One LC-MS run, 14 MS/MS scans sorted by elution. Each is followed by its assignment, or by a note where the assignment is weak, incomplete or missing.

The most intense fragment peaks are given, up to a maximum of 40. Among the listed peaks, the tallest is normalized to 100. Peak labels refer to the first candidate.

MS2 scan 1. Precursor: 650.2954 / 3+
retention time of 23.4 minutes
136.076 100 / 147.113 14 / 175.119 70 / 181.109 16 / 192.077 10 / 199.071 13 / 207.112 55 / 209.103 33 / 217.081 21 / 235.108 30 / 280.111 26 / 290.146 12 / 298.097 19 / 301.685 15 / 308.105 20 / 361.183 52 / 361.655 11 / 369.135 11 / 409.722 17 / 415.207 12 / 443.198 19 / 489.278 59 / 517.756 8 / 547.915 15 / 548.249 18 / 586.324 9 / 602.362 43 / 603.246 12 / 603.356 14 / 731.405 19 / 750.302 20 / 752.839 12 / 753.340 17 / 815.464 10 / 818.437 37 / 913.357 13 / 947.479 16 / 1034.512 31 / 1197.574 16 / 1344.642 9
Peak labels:
175.119	y1 +R
290.146	y2 +D
361.183	y3 +A
489.278	y4 +K
602.362	y5 +L
301.685	y5++
731.405	y6 +E
818.437	y7 +S
409.722	y7++
947.479	y8 +E
1034.512	y9 +S
517.756	y9++
1197.574	y10 +Y
1344.642	y11 +F
752.839	y12++ +C[Carbamidomethyl]
547.915	y13+++ +H
235.108	b2 +AY
750.302	b6
913.357	b7 +Y
207.112	a2
181.109	internal AH-CO
199.071	internal SE-H2O
209.103	internal AH
217.081	internal SE
280.111	internal C[Carbamidomethyl]F-CO
298.097	internal HC[Carbamidomethyl]
308.105	internal C[Carbamidomethyl]F
369.135	internal AHC[Carbamidomethyl]
136.076	imm. Y
548.249	y13+++ iso1
753.340	y12++ iso1
Plausible peptides:
  AYAHC[Carbamidomethyl]FYSESELKADR as its M+2 isotope (prob. 99%)
Modifications: carbamidomethylation on C5
Intensity explained: 89%
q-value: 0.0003
Order taken from the database: A1-Y2

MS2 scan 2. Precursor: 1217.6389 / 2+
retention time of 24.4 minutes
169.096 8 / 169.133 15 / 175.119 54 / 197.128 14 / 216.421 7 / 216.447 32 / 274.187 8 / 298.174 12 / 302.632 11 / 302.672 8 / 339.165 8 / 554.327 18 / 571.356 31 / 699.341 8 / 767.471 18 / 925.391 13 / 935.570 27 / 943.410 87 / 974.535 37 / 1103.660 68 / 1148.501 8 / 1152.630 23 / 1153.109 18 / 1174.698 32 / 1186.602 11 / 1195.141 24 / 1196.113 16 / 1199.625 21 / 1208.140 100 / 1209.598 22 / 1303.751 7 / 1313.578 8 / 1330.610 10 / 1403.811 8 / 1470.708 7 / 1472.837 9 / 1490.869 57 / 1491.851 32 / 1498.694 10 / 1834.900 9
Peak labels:
175.119	y1 +R
274.187	y2 +V
571.356	y5 +PVT
767.471	y7 +PV
935.570	y9 +PA
1103.660	y11 +PA
1174.698	y12 +A
1403.811	y14 +TK
1490.869	y15 +S
974.535	y19++
1152.630	y22++ +LNE
699.341	b6
943.410	b8 +ED
1330.610	b12
1498.694	b14 +PA
554.327	y5-NH3
1472.837	y15-H2O
339.165	b3-H2O
925.391	b8-H2O
1313.578	b12-NH3
1470.708	a14
1208.140	prec-H2O++
169.096	internal AP
169.133	internal PV-CO
197.128	internal PV
298.174	internal PVT
Plausible peptides:
  ELNEGREDSTKAPAPAPVPVTVR as its M+1 isotope (prob. 99%)
Modifications: none
Intensity explained: 75%
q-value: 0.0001
Order taken from the database: L2-E4, G5-R6, E7-D8, T10-K11, P13-A14, P15-A16, P17-V18, P19-T21

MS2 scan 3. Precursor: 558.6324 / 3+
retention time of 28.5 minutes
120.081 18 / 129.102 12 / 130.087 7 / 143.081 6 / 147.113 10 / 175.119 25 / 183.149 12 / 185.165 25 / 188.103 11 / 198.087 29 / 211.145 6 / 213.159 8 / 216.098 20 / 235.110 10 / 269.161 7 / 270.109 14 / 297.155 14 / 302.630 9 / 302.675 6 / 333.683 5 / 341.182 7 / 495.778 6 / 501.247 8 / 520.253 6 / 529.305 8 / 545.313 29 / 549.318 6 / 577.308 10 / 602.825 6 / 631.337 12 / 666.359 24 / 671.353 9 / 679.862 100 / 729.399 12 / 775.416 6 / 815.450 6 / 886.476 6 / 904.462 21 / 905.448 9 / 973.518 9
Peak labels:
175.119	y1 +R
529.305	y5
495.778	y9++
545.313	y10++ +V
602.825	y11++ +D
631.337	y12++ +G
679.862	y13++ +P
729.399	y14++ +V
216.098	b2 +NT
815.450	y7-NH3
973.518	y9-NH3
671.353	y13-NH3++
198.087	b2-H2O
297.155	b3-H2O
188.103	a2
270.109	internal PGD
120.081	imm. F
Plausible peptides:
  NTVPGDVSAFRPSGIR as its M+1 isotope (prob. 99%)
Modifications: none
Intensity explained: 59%
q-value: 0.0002
Order taken from the database: N1-T2, S8-R11, P12-I15

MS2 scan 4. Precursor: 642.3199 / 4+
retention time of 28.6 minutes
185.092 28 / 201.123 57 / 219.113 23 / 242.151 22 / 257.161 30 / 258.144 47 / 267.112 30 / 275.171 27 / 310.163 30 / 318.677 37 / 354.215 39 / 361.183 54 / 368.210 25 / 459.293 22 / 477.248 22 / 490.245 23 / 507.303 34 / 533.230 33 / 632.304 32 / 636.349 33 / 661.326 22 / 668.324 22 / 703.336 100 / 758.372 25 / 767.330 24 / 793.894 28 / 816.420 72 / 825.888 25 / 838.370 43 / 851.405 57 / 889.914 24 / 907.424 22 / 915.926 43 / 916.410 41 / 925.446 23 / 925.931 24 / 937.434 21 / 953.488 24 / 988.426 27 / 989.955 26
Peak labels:
275.171	y2 +QK
459.293	y4 +AL
758.372	y13++
793.894	y14++ +A
851.405	y15++ +D
915.926	y16++ +E
507.303	b4
636.349	b5 +E
318.677	b5++
368.210	b6++ +V
490.245	b8++ +ED
825.888	b14++
889.914	b15++ +Q
989.955	b17++ +AE
257.161	y2-H2O
258.144	y2-NH3
310.163	b5-NH3++
242.151	internal IQ
Plausible peptides:
  KIQHEVEDAEERADQAEQALQK as its M+1 isotope (prob. 99%)
Modifications: none
Intensity explained: 42%
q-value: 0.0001
Order taken from the database: K1-H4, E10-D14, A16-E17, A19-L20, Q21-K22

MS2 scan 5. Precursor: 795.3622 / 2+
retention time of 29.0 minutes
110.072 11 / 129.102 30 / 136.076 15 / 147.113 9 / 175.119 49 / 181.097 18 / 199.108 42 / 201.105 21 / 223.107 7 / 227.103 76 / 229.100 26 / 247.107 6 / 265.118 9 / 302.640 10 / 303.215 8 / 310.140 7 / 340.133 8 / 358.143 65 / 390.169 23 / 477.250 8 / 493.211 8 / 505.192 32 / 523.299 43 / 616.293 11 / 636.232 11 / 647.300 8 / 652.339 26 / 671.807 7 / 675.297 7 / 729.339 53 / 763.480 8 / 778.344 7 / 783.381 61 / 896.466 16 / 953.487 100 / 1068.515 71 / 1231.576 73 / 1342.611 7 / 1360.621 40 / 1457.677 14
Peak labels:
175.119	y1 +R
303.215	y2 +K
523.299	y4 +GY
652.339	y5 +E
783.381	y6 +M
896.466	y7 +L
953.487	y8 +G
477.250	y8++
1068.515	y9 +D
1231.576	y10 +Y
616.293	y10++
1360.621	y11 +E
1457.677	y12 +P
729.339	y12++
229.100	b2 +MP
358.143	b3 +E
636.232	b5 +YD
1342.611	y11-H2O
671.807	y11-H2O++
340.133	b3-H2O
201.105	a2
199.108	internal PE-CO
227.103	internal PE
505.192	internal PEYD
675.297	internal PEYDGL
136.076	imm. Y
Plausible peptides:
  MPEYDGLMEGYKR as its M+1 isotope (prob. 99%)
Modifications: none
Intensity explained: 85%
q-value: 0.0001
Order taken from the database: G10-Y11

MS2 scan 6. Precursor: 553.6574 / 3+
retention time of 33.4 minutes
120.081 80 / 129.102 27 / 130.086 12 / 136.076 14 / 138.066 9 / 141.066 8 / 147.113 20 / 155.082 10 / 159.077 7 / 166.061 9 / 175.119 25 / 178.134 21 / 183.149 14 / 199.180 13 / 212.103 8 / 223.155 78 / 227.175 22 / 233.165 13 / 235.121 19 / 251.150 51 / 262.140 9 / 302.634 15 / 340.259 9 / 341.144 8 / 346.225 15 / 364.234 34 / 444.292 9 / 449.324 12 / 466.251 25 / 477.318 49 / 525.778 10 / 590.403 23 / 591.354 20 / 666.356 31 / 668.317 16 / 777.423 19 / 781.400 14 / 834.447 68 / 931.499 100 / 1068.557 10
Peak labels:
175.119	y1 +R
444.292	y4 +GVL
591.354	y5 +F
777.423	y7 +GE
834.447	y8 +G
931.499	y9 +P
466.251	y9++
1068.557	y10 +H
251.150	b2 +HI
364.234	b3 +I
477.318	b4 +L
590.403	b5 +I
525.778	y10-H2O++
346.225	b3-H2O
223.155	a2
449.324	a4
155.082	internal PG
199.180	internal II-CO
212.103	internal PGG
227.175	internal II
235.121	internal HP
340.259	internal IIL
341.144	internal PGGE
120.081	imm. F
Plausible peptides:
  HIILIHPGGEFGVLR as its M+1 isotope (prob. 99%)
Modifications: none
Intensity explained: 75%
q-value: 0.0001
Order taken from the database: H1-I2, G9-E10, G12-L14

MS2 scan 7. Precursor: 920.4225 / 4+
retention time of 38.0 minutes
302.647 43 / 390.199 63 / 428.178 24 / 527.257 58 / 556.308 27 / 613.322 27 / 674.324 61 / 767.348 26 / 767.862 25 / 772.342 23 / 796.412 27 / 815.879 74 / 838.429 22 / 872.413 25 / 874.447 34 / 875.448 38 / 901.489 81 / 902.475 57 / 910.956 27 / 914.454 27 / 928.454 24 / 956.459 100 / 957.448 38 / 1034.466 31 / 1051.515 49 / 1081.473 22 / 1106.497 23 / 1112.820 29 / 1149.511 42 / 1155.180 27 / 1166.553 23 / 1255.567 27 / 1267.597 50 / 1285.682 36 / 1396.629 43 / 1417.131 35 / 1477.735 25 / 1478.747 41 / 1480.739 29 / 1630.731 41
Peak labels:
390.199	y3 +NEK
527.257	y4 +H
674.324	y5 +F
1051.515	y8 +TYI
1166.553	y9 +D
1267.597	y10 +T
1396.629	y11 +E
767.348	y12++ +H
1630.731	y13 +P
815.879	y13++
872.413	y14++ +L
1081.473	y18++
1155.180	y29+++
1149.511	y9-NH3
Plausible peptides:
  TLETNTWGEHFSLSSEDLPHETDTYIFHNEK as its M+1 isotope (prob. 85%)
Modifications: none
Intensity explained: 40%
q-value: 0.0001
Order taken from the database: T1-L2, E3-L13, S14-D17, T24-I26, N29-K31

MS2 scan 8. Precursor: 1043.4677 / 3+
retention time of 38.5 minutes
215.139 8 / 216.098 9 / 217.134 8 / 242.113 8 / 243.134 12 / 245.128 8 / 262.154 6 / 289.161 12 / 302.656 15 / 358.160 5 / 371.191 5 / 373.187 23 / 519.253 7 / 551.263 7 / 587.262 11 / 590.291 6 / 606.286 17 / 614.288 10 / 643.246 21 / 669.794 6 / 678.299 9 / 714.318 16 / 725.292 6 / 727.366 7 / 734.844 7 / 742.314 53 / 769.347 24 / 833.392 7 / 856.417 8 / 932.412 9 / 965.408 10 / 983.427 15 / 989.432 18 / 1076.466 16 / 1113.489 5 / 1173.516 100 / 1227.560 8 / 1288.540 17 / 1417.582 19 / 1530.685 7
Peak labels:
289.161	y2 +NR
519.253	y4 +TE
606.286	y5 +S
769.347	y6 +Y
932.412	y7 +Y
989.432	y8 +G
1076.466	y9 +S
1173.516	y10 +P
587.262	y10++
1288.540	y11 +D
1417.582	y12 +E
1530.685	y13 +I
643.246	b5
742.314	b6 +V
983.427	b9 +PGS
1227.560	b11 +PF
678.299	b12++ +Q
734.844	b13++ +L
725.292	b6-NH3
965.408	b9-H2O
669.794	b12-NH3++
714.318	a6
215.139	internal LE-CO
217.134	internal PF-CO
242.113	internal PGS
243.134	internal LE
245.128	internal PF
358.160	internal IED
371.191	internal QLE
373.187	internal PFQ
Plausible peptides:
  FNDEHVPGSPFQLEIEDPSGYYSTENR as its M+1 isotope (prob. 99%)
Modifications: none
Intensity explained: 86%
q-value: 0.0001
Order taken from the database: F1-H5, P7-S9, P10-F11, T24-E25, N26-R27

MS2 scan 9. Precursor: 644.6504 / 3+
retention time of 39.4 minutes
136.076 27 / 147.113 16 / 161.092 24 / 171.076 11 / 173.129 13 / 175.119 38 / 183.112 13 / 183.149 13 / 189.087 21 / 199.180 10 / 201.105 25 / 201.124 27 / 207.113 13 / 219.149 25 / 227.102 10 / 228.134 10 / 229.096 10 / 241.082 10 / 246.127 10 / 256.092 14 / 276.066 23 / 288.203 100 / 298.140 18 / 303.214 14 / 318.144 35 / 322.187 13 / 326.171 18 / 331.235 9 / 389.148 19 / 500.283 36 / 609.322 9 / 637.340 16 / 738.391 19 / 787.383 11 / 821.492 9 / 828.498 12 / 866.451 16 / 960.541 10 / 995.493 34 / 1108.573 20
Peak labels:
175.119	y1 +R
288.203	y2 +I
500.283	y4 +PD
637.340	y5 +H
738.391	y6 +T
866.451	y7 +Q
995.493	y8 +E
1108.573	y9 +I
189.087	b2 +TS
171.076	b2-H2O
318.144	b3-H2O
161.092	a2
276.066	internal DC[Carbamidomethyl]
326.171	internal PDI
389.148	internal DC[Carbamidomethyl]L
Plausible peptides:
  TSFVDC[Carbamidomethyl]LIEQTHPDIR as its M+1 isotope (prob. 99%)
Modifications: carbamidomethylation on C6
Intensity explained: 55%
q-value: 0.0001
Order taken from the database: T1-S2, F3-L7, P13-D14

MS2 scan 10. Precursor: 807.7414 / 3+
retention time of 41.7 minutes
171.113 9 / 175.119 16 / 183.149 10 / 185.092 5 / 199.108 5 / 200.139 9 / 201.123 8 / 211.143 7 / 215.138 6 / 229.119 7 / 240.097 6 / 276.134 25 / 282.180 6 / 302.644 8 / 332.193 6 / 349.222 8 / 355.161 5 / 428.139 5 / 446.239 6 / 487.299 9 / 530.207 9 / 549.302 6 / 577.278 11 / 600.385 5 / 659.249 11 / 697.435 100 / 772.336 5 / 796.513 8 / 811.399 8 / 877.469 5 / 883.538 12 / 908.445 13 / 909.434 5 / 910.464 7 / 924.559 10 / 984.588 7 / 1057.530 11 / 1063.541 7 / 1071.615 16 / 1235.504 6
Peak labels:
175.119	y1 +R
487.299	y4 +ALQ
600.385	y5 +L
697.435	y6 +P
349.222	y6++
796.513	y7 +V
883.538	y8 +S
984.588	y9 +T
1071.615	y10 +S
171.113	b2 +AV
446.239	b4 +FQ
577.278	b5 +M
183.149	internal PL-CO
199.108	internal PT
201.123	internal IS
211.143	internal PL
276.134	internal FQ
282.180	internal PLA
530.207	internal PTESD
659.249	internal PTESDE
Plausible peptides:
  AVFQMPTESDEISTSVPLALQR as its M+2 isotope (prob. 90%)
Modifications: none
Intensity explained: 67%
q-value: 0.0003
Order taken from the database: A1-V2, F3-Q4, P6-I12, A19-Q21

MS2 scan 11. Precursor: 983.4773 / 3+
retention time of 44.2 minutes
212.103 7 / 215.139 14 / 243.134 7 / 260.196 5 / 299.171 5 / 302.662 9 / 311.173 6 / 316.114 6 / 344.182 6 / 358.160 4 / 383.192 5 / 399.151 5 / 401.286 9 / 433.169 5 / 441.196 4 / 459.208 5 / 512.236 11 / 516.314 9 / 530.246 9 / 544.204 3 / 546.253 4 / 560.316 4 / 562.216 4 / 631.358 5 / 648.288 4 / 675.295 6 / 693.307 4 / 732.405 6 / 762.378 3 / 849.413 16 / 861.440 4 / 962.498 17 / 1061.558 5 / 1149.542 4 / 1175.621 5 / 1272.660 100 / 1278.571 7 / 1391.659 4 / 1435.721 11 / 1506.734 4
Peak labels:
260.196	y2 +IK
560.316	y4 +NW
631.358	y5 +A
732.405	y6 +T
861.440	y7 +E
1149.542	y9 +C[Carbamidomethyl]Q
1278.571	y10 +E
1391.659	y11 +I
299.171	b3 +GQL
512.236	b5-NH3
Plausible peptides:
  GQLETAYQYNQFLIEC[Carbamidomethyl]QETANWIK as its M+1 isotope (prob. 80%)

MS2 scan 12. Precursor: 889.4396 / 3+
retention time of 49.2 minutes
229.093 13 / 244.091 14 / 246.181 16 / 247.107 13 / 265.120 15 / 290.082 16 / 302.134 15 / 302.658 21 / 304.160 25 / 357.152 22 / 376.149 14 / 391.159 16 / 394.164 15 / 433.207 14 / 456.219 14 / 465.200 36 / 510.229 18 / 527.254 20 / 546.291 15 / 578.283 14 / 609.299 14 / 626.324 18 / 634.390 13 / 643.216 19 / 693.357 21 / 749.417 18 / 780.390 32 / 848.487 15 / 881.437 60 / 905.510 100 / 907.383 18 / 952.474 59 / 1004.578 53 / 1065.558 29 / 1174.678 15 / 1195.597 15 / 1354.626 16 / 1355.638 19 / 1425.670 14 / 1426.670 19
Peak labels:
304.160	y2 +ER
433.207	y3 +E
546.291	y4 +L
693.357	y5 +F
780.390	y6 +S
881.437	y7 +T
952.474	y8 +A
1065.558	y9 +L
1354.626	y11 +C[Carbamidomethyl]E
1425.670	y12 +A
229.093	b3 +NGG
357.152	b4 +Q
456.219	b5 +V
527.254	b6 +A
626.324	b7 +V
510.229	b6-NH3
609.299	b7-NH3
244.091	internal N[Deamidated]Q
290.082	internal C[Carbamidomethyl]E
1355.638	y11 iso1
1426.670	y12 iso1
Plausible peptides:
  NGGQVAVLGSN[Deamidated]QLAC[Carbamidomethyl]ELATSFLEER as its M+2 isotope (prob. 65%)
  NGGQVAVLGSNQ[Deamidated]LAC[Carbamidomethyl]ELATSFLEER as its M+2 isotope (prob. 15%)
  NGGQVAVLGSNQLAC[Carbamidomethyl]ELATSFLEER as its M+3 isotope (prob. 10%)
Deamidation and a 13C precursor both add about 1 Da.

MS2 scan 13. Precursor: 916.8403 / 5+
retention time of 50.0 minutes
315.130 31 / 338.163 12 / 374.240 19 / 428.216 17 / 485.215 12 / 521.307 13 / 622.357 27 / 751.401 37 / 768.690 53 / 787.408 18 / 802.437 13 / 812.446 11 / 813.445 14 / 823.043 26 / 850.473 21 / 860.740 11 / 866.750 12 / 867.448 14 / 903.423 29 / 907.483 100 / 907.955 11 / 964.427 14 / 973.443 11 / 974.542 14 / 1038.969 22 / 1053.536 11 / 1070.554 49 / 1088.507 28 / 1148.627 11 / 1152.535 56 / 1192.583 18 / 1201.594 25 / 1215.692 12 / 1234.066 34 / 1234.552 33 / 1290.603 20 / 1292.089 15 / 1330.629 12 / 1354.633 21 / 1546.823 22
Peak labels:
374.240	y3 +NIK
521.307	y4 +F
622.357	y5 +T
751.401	y6 +E
850.473	y7 +V
907.483	y8 +G
1070.554	y9 +Y
1201.594	y10 +M
1330.629	y11 +E
973.443	b16++
1038.969	b17++ +M
1088.507	b18++ +V
1152.535	b19++ +Q
768.690	b19+++
1234.066	b20++ +Y
823.043	b20+++
1290.603	b21++ +L
860.740	b21+++
1354.633	b22++ +Q
903.423	b22+++
1053.536	y9-NH3
315.130	internal AQD
428.216	internal IAQD
Plausible peptides:
  IIAYYKDHHDMSREDAMVQYLQIAQDLEMYGVETFNIK as its M+2 isotope (prob. 75%)
  IIAYYKDHHDMSREDAMVQYLQIAQ[Deamidated]DLEMYGVETFNIK as its M+1 isotope (prob. 15%)
Deamidation and a 13C precursor both add about 1 Da.

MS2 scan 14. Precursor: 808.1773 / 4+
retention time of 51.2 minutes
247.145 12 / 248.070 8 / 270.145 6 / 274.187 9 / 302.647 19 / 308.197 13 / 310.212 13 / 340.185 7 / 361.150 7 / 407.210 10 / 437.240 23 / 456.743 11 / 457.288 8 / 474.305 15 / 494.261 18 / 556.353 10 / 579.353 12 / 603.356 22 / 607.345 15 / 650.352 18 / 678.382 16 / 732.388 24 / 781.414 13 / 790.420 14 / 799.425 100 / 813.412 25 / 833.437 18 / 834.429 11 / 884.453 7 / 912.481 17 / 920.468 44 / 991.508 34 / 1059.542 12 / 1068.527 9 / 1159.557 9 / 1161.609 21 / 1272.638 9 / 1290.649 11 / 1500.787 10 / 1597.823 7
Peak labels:
274.187	y2 +VR
474.305	y4 +TV
603.356	y5 +E
732.388	y6 +E
833.437	y7 +T
920.468	y8 +S
991.508	y9 +A
1161.609	y11 +GL
1290.649	y12 +E
1500.787	y14 +PL
1597.823	y15 +P
799.425	y15++
247.145	b2 +FV
457.288	b4 +PL
556.353	b5 +V
1059.542	b10
1272.638	y12-H2O
790.420	y15-H2O++
248.070	internal SC[Carbamidomethyl]
308.197	internal LPP
310.212	internal VPL
340.185	internal PLE
437.240	internal PPLE
494.261	internal PPLEG
607.345	internal PPLEGL
Plausible peptides:
  FVPLVGGPEYVSC[Carbamidomethyl]LLPPLEGLASTEETVVR as its M+1 isotope (prob. 99%)
Modifications: carbamidomethylation on C13
Intensity explained: 71%
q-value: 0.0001
Order taken from the database: F1-V2, P3-L4, G6-Y10, V11-L15, P17-L18, G20-L21, T27-V28, V29-R30

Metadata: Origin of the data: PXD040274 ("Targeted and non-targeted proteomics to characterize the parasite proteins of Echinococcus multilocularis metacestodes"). The sample is from Echinococcus multilocularis. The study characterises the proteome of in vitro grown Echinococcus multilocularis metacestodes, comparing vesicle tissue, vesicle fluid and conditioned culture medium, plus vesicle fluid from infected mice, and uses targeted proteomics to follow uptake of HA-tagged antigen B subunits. Experimental condition: material: metacestode vesicle tissue; method: nanoLC C18, Q Exactive, data-dependent label-free. The proteins underwent trypsin digestion. Fragmentation was carried out by HCD.